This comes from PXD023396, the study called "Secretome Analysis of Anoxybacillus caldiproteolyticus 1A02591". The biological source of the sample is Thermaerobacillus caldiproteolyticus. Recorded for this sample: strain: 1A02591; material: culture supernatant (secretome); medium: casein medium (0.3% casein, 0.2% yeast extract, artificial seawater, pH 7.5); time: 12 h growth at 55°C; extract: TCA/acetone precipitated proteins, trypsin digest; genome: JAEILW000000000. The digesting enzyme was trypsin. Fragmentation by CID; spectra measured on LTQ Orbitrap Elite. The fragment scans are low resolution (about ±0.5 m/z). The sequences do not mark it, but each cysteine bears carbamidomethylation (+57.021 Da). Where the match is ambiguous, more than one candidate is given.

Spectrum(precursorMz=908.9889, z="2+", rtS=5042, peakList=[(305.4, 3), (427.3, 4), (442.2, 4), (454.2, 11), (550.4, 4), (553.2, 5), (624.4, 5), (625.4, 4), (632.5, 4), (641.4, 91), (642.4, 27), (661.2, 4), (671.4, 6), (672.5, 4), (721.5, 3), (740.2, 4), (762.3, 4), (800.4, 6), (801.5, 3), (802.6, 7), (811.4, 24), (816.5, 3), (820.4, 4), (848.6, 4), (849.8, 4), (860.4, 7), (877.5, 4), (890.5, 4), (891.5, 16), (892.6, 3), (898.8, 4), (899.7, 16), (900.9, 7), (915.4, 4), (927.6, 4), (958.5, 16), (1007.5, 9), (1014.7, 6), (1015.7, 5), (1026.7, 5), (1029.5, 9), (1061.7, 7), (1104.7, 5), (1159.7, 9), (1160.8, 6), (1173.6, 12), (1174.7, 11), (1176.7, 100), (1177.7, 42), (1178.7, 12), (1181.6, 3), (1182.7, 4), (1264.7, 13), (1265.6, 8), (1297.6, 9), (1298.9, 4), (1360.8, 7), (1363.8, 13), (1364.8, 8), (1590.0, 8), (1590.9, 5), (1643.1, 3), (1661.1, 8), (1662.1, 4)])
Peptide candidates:
* RAPEVPVVAAADGYVFR: 0.99
Calculated monoisotopic mass: 1815.9632 Da
Cleavages seen: 7 of 16
Protein: Peptidoglycan hydrolase CwlO-like protein (HNR31_002572, A0A7V9Z826)
Organism: Thermaerobacillus caldiproteolyticus
Precursor neutral mass: 1815.963 Da
Order taken from the database: P3-E4, P6-V8, G13-R17
Identified fragments: {"454.2": "b4", "553.2": "b5", "624.4": "y5-NH3", "632.5": "b6-H2O", "641.4": "y5", "642.4": "y5 iso1", "721.5": "a7", "848.6": "b8", "1061.7": "b11", "1159.7": "b12-NH3", "1160.8": "b12-NH3 iso1", "1176.7": "b12", "1177.7": "b12 iso1", "1264.7": "y12", "1265.6": "y12 iso1", "1363.8": "y13", "1364.8": "y13 iso1", "1590.0": "y15", "1590.9": "y15 iso1", "1661.1": "y16", "1662.1": "y16 iso1"}